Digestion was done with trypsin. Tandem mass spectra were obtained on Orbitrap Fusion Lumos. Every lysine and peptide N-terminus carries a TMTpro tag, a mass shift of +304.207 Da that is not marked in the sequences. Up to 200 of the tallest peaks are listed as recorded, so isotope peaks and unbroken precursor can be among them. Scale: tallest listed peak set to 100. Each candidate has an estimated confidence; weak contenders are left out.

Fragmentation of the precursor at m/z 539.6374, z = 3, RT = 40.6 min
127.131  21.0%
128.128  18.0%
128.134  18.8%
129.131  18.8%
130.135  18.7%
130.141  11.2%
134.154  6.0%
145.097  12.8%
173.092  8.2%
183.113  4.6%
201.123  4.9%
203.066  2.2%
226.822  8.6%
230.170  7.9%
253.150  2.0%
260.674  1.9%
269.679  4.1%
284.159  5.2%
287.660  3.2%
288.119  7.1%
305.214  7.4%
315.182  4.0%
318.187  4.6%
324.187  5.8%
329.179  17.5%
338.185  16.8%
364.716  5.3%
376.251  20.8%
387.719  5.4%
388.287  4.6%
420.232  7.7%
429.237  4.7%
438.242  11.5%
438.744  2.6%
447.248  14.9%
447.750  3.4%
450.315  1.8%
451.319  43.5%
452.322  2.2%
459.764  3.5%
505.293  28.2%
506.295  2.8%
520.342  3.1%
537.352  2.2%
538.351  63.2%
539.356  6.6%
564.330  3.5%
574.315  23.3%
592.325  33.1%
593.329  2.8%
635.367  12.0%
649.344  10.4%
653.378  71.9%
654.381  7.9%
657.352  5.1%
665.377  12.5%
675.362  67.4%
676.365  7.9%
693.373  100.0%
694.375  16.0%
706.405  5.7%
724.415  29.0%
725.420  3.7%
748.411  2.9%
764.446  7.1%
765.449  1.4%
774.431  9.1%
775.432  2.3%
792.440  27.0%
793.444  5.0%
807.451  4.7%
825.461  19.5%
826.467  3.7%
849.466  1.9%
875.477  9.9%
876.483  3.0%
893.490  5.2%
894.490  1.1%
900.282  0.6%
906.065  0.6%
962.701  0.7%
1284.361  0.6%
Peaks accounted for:
m/z 451.319: y1
m/z 269.679: y2²⁺
m/z 653.378: y3
m/z 724.415: y4
m/z 825.461: y5
m/z 376.251: b1
m/z 505.293: b2
m/z 592.325: b3
m/z 693.373: b4
m/z 792.440: b5
m/z 893.490: b6
m/z 520.342: y2-H2O
m/z 260.674: y2-H2O²⁺
m/z 635.367: y3-H2O
m/z 318.187: y3-H2O²⁺
m/z 706.405: y4-H2O
m/z 807.451: y5-H2O
m/z 574.315: b3-H2O
m/z 675.362: b4-H2O
m/z 774.431: b5-H2O
m/z 875.477: b6-H2O
m/z 564.330: a3
m/z 665.377: a4
m/z 764.446: a5
m/z 145.097: int TA-CO
m/z 173.092: int TA
m/z 183.113: int TV-H2O
m/z 201.123: int TV
m/z 203.066: int DS
m/z 288.119: int TAD
m/z 305.214: whole tag
m/z 127.131: reporter ion
m/z 128.128: reporter ion
m/z 128.134: reporter ion
m/z 129.131: reporter ion
m/z 130.135: reporter ion
m/z 130.141: reporter ion
m/z 134.154: reporter ion
m/z 452.322: y1 iso1
m/z 506.295: b2 iso1
m/z 593.329: b3 iso1
m/z 654.381: y3 iso1
m/z 676.365: b4-H2O iso1
m/z 694.375: b4 iso1
m/z 725.420: y4 iso1
m/z 765.449: a5 iso1
m/z 775.432: b5-H2O iso1
m/z 793.444: b5 iso1
m/z 826.467: y5 iso1
m/z 876.483: b6-H2O iso1
m/z 894.490: b6 iso1
Peptide call: AESTVTADSK (confident, 99%)
Calculated mass: 1615.8914 Da
Matched intensity: 77%
Stretches of unproven order: none